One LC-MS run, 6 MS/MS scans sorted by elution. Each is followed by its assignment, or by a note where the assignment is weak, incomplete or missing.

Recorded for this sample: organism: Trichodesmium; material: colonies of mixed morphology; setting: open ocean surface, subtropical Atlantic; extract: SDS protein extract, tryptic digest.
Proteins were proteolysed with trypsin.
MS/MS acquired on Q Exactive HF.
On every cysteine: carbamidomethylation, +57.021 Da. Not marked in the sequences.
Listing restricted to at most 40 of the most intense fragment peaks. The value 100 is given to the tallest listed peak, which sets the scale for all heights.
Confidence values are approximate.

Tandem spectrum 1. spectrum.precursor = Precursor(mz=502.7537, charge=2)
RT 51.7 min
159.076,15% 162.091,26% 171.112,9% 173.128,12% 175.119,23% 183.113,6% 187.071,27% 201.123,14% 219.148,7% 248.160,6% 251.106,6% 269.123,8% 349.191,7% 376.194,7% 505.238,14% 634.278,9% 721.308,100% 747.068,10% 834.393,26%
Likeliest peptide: GLISEESNR
Chance of being right: 0.99
Precursor error: -0.6 ppm; Cleavages seen: 6 of 8; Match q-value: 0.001
Ions assigned:
m/z 175.119: y1
m/z 376.194: y3
m/z 505.238: y4
m/z 634.278: y5
m/z 721.308: y6
m/z 834.393: y7
m/z 171.112: b2
m/z 173.128: int IS-CO
m/z 183.113: int IS-H2O
m/z 201.123: int IS

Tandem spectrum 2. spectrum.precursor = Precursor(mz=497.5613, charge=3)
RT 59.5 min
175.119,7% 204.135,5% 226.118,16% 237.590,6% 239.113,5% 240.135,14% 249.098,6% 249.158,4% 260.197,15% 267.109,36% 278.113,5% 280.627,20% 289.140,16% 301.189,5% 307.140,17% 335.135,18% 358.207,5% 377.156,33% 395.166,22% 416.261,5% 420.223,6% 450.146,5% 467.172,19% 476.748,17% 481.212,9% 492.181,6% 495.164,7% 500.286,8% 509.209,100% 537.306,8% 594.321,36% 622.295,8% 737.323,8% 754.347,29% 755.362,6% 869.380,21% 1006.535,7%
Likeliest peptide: HEQNIDCGGGYLK
Chance of being right: 0.50
Also possible: HEQNLDCGGGYIK, probability 0.50
The I/L forms fit the peaks equally well.
Ions assigned (top candidate):
m/z 260.197: y2
m/z 537.306: y5
m/z 594.321: y6
m/z 754.347: y7
m/z 869.380: y8
m/z 267.109: b2
m/z 395.166: b3
m/z 509.209: b4
m/z 622.295: b5
m/z 737.323: b6
m/z 249.098: b2-H2O
m/z 377.156: b3-H2O
m/z 492.181: b4-NH3
m/z 239.113: a2
m/z 481.212: a4
m/z 278.113: int GGY
m/z 335.135: int GGGY

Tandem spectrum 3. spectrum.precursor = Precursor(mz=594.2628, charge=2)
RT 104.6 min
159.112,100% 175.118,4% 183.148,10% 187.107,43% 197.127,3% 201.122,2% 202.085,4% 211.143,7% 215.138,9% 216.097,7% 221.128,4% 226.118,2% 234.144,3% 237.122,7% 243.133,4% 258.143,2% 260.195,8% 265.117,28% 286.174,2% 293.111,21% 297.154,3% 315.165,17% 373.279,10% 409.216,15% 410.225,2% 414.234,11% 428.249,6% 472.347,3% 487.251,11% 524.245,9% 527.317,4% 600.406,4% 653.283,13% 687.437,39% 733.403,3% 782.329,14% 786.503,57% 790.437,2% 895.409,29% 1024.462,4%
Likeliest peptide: YELEEDFSR
Chance of being right: 0.99
Precursor error: -2.7 ppm; Cleavages seen: 7 of 8; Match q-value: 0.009
Ions assigned:
m/z 175.118: y1
m/z 409.216: y3
m/z 524.245: y4
m/z 653.283: y5
m/z 782.329: y6
m/z 895.409: y7
m/z 1024.462: y8
m/z 293.111: b2
m/z 265.117: a2

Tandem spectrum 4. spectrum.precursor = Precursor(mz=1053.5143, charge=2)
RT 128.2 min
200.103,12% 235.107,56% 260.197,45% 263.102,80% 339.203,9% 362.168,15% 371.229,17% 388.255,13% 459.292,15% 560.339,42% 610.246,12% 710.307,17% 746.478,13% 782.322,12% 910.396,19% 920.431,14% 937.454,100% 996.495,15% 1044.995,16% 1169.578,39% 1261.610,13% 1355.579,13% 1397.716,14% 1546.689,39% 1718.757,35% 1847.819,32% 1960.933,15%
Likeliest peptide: DFVSNFARPPEGNDTAQIK
Chance of being right: 0.90
Precursor error: -1.8 ppm; Cleavages seen: 8 of 18; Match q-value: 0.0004
Ions assigned:
m/z 260.197: y2
m/z 388.255: y3
m/z 459.292: y4
m/z 560.339: y5
m/z 1169.578: y11
m/z 263.102: b2
m/z 362.168: b3
m/z 710.307: b6
m/z 937.454: b8
m/z 1546.689: b14
m/z 371.229: y3-NH3
m/z 920.431: b8-NH3
m/z 235.107: a2
m/z 1044.995: precursor-NH3(2+)
m/z 200.103: int AQ
m/z 610.246: int PPEGND

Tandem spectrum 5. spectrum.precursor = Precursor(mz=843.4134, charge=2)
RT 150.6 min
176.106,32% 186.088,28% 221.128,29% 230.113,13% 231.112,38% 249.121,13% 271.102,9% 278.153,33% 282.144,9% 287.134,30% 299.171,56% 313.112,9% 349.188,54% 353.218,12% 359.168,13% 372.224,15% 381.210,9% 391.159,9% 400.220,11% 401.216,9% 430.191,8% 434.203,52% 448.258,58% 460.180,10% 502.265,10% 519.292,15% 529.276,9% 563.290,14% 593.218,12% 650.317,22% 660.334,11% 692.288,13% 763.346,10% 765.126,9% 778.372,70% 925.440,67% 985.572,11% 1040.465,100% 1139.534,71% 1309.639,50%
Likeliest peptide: FTQGLVDFGASDVAMK
Chance of being right: 0.99
Precursor error: -0.5 ppm; Cleavages seen: 12 of 15; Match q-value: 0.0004
Ions assigned:
m/z 278.153: y2
m/z 349.188: y3
m/z 448.258: y4
m/z 563.290: y5
m/z 650.317: y6
m/z 778.372: y8
m/z 925.440: y9
m/z 1040.465: y10
m/z 1139.534: y11
m/z 1309.639: y13
m/z 249.121: b2
m/z 434.203: b4
m/z 231.112: b2-H2O
m/z 359.168: b3-H2O
m/z 529.276: b5-H2O
m/z 221.128: a2
m/z 186.088: int QG
m/z 230.113: int TQ
m/z 287.134: int TQG
m/z 299.171: int QGL
m/z 391.159: int DFGA
m/z 400.220: int TQGL

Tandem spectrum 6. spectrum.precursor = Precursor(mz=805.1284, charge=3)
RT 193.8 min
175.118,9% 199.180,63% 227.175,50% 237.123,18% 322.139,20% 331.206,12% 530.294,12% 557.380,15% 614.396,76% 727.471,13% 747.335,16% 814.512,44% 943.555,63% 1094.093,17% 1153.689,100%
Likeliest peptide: LITYGLLAGDKDPIESIGLIGVR
Chance of being right: 0.90
Precursor error: +0.2 ppm; Cleavages seen: 8 of 22; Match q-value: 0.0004
Ions assigned:
m/z 175.118: y1
m/z 331.206: y3
m/z 557.380: y5
m/z 614.396: y6
m/z 814.512: y8
m/z 943.555: y9
m/z 1153.689: y11
m/z 1094.093: y21(2+)
m/z 227.175: b2
m/z 530.294: b5-H2O
m/z 199.180: a2
m/z 322.139: int TYG